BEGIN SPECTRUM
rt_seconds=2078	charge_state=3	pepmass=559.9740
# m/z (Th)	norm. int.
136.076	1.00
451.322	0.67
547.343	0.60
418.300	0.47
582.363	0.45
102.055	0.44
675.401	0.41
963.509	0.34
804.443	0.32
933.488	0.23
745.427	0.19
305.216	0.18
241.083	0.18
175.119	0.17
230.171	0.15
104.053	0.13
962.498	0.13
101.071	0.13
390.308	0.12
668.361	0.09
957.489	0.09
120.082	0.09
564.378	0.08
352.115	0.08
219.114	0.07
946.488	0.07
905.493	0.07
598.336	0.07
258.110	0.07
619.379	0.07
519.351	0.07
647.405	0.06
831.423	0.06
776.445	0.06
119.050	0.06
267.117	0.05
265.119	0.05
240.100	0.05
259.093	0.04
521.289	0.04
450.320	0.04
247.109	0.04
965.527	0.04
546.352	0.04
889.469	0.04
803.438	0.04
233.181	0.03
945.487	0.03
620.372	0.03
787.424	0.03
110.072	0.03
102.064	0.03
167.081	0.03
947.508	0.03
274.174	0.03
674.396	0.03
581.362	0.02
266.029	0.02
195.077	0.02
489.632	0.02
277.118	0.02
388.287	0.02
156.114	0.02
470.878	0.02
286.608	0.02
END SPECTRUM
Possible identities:
1. [+304.2071]-LEQEEYMK[+304.2071], 99%
Formula: C62[13C]14H122N12[15N]4O23S | Error: +3.6 ppm | Explained intensity: 71% | Observed mass: 1676.900 Da
Peaks accounted for:
101.071  imm Q
102.055  imm E
104.053  imm M
136.076  imm Y
240.100  internal EQ-H2O
241.083  internal EE-H2O
258.110  internal EQ
259.093  internal EE
305.216  cleaved tag
390.308  a1
418.300  b1
451.322  y1
519.351  a2
547.343  b2
582.363  y2
647.405  a3
675.401  b3
745.427  y3
776.445  a4
787.424  b4-NH3
804.443  b4
905.493  a5
933.488  b5

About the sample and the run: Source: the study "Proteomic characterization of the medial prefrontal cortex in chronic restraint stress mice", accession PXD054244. The origin of the sample is Mus musculus. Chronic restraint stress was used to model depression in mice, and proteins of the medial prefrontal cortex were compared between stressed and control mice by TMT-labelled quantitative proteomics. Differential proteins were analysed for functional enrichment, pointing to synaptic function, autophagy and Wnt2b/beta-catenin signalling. Recorded for this sample: material: medial prefrontal cortex. For digestion, trypsin was used. MS/MS acquired on Orbitrap Fusion Lumos.